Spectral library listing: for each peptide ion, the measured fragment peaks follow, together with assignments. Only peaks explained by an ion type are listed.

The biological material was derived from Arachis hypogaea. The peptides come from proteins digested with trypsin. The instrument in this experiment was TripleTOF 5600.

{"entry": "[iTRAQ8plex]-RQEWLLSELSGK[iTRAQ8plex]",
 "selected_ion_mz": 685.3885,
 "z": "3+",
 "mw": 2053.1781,
 "mz": [159.0912, 305.2099, 451.3136, 508.3394, 565.8299, 600.3435, 609.3624, 673.8615, 708.4479, 904.4932, 1017.5916, 1328.7300, 1346.7537, 1459.8131],
 "ab": [323, 308, 1000, 368, 245, 184, 226, 218, 338, 368, 318, 259, 396, 295],
 "annotation": ["imm. W", "intact tag", "y1", "y2", "b6^2", "b7-H2O^2", "b7^2", "b8^2", "y4", "b4", "b5", "b8-H2O", "b8", "b9"]}
Confidence in the match: secure

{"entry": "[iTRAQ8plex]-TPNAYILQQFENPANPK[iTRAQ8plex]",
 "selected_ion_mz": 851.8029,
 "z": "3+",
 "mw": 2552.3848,
 "mz": [136.0766, 283.1419, 305.2113, 406.2595, 451.3167, 548.3686, 617.3511, 662.4123, 688.3923, 830.5036, 964.5417, 1077.6311],
 "ab": [454, 231, 127, 512, 441, 1000, 166, 138, 113, 287, 501, 168],
 "annotation": ["imm. Y", "int PNA", "intact tag", "b1", "y1", "y2", "b3", "y3", "b4", "y5", "b6", "b7"]}
Confidence in the match: secure

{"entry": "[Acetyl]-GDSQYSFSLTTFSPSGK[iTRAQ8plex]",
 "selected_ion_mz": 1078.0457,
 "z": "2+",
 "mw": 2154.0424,
 "mz": [215.0663, 216.1001, 274.1059, 284.0895, 302.0994, 412.1477, 430.1568, 451.3188, 508.3450, 575.2084, 593.2195, 662.2429, 680.2477, 692.4210, 779.4547, 809.3142, 827.3288, 896.3403, 914.3374, 926.5322, 1009.4297, 1027.5836, 1128.6134, 1241.7023, 1328.7301, 1475.8097],
 "ab": [126, 97, 90, 252, 290, 368, 667, 93, 70, 68, 730, 345, 162, 1000, 869, 346, 44, 123, 79, 282, 108, 314, 471, 90, 161, 42],
 "annotation": ["b2", "int SQ", "a3", "b3-H2O", "b3", "b4-H2O", "b4", "y1", "y2", "b5-H2O", "b5", "b6-H2O", "b6", "y4", "y5", "b7-H2O", "b7", "b8-H2O", "b8", "y6", "b9-H2O", "y7", "y8", "y9", "y10", "y11"]}
Confidence in the match: secure

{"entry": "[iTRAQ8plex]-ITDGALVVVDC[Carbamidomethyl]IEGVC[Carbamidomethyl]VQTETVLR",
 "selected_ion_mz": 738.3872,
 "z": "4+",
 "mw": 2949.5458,
 "mz": [133.0440, 175.1176, 305.2091, 375.1330, 418.2925, 488.3185, 519.3359, 634.3550, 691.3862, 718.3954, 762.4396, 829.4440, 846.4762, 875.5084, 945.5313, 974.5748, 1073.6471, 1105.5763, 1261.6653],
 "ab": [117, 193, 125, 133, 318, 109, 96, 161, 126, 209, 455, 152, 200, 1000, 260, 123, 98, 210, 192],
 "annotation": ["imm. C(cam)", "y1", "intact tag", "int VDC[Carbamidomethyl]", "b1", "y4", "b2", "b3", "b4", "y6", "b5", "y7-NH3", "y7", "b6", "y8", "b7", "b8", "y9", "y11"]}
Confidence in the match: secure